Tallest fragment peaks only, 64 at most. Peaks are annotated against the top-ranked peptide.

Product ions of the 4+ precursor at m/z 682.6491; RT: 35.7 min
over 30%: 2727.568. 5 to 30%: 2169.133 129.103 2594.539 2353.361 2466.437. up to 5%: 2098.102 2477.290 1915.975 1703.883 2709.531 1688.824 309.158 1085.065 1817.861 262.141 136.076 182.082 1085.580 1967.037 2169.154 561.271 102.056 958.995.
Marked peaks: y2 +KD = 262.141, b20 = 2353.361, b21 +L = 2466.437, b22 +K = 2594.539, parent = 2727.568, imm(E) = 102.056
Best hit: IRVPLKKMKSIRETMKEQGVLKD - tentative

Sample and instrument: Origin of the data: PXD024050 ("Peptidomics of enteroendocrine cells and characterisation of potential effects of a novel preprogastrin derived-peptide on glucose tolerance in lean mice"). The biological source of the sample is Mus musculus. Data were acquired on peptides that had not been treated with a protease. Spectra from Q Exactive.